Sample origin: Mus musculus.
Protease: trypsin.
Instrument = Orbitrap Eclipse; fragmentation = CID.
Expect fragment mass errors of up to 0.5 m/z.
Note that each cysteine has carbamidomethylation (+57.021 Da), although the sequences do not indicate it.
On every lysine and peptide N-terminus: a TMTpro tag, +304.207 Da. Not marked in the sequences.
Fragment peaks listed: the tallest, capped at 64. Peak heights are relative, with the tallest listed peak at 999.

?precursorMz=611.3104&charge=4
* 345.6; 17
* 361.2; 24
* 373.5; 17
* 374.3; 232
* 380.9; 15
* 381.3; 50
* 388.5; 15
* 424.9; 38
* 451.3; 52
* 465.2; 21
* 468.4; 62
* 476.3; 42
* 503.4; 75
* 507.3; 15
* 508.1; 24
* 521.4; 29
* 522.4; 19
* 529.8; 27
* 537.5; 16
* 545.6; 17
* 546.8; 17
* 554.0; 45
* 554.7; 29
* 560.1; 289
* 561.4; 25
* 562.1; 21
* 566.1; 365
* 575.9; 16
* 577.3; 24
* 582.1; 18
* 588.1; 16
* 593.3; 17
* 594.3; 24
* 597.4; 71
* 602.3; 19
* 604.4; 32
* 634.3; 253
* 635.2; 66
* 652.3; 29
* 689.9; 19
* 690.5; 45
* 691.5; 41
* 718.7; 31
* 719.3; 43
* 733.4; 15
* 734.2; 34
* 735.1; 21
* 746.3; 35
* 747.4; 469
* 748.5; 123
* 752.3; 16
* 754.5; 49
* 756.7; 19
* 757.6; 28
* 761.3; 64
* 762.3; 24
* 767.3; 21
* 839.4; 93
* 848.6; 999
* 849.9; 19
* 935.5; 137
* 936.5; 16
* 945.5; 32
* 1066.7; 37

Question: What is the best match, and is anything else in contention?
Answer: SEIIPMFSNLASDEQDSVR, secure

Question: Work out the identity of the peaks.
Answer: 361.2: y3, 476.3: y4, 604.4: y5, 935.5: y8, 560.1: y10 2+, 521.4: b2, 634.3: b3, 747.4: b4, 374.3: b4 2+, 754.5: b11 2+, 839.4: y15-H2O 2+, 848.6: y7 or y15 2+, 635.2: b3 isotope, 748.5: b4 isotope, 936.5: y8 isotope

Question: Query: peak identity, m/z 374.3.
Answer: That's b4 2+ at m/z 374.3, in other words the first 4 residues (SEII), charge 2+.

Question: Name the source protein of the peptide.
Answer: Serine/threonine-protein phosphatase 2A 65 kDa regulatory subunit A alpha isoform (Ppp2r1a, Q76MZ3), residues 203 to 221.

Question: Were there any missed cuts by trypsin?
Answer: It has none.

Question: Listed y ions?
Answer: y3, y4, y5, y8 and y10.